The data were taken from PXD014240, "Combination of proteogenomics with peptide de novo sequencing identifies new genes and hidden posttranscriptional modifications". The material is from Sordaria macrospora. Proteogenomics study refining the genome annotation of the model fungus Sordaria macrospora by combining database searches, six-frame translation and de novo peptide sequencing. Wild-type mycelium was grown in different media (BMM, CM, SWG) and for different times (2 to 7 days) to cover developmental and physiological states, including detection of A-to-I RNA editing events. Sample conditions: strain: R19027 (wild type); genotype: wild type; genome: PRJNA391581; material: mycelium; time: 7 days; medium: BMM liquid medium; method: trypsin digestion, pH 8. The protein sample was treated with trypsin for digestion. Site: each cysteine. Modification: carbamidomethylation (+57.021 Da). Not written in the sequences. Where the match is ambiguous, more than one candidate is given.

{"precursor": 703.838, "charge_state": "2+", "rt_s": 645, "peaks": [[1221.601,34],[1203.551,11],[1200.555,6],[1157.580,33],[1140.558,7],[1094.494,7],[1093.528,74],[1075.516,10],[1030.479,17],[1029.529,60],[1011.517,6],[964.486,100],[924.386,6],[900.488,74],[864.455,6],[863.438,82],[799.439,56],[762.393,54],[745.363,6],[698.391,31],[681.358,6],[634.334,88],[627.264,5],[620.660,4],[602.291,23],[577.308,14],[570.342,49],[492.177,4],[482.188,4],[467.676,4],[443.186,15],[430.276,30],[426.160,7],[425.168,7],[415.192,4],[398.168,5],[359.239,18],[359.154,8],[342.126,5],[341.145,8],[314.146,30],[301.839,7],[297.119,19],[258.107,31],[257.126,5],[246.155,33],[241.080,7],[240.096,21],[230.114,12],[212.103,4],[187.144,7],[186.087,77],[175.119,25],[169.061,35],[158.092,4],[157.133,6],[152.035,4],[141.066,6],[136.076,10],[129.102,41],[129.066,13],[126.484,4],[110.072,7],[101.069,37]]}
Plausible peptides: {"GQQETTQGM[+15.9949]ALAR": "almost certain, 99%"}
Elemental formula: C55H95N19O22S
Calculated monoisotopic mass: 1405.6620 Da
Bond coverage: 11 of 12
Protein: BTB domain-containing protein (SMACR_07310, A0A8S8ZHR1)
Position in protein: 247-259
Protein's organism: Sordaria macrospora
Ion assignments:
158.09: a2
169.06: b2-NH3
175.12: y1
186.09: b2
212.10: internal TQ-H2O
230.11: internal TQ
240.10: internal QE-H2O
246.16: y2
257.13: internal QQ
258.11: internal QE
297.12: b3-NH3
314.15: b3
341.15: internal QET-H2O
359.15: internal QET
359.24: y3
415.19: a4
426.16: b4-NH3
430.28: y4
443.19: b4
577.31: y5
602.29: y11-H2O++
634.33: y6
698.39: y7-CH4SO
745.36: y7-NH3
762.39: y7
799.44: y8-CH4SO
863.44: y8
900.49: y9-CH4SO
964.49: y9
1029.53: y10-CH4SO
1075.52: y10-H2O
1093.53: y10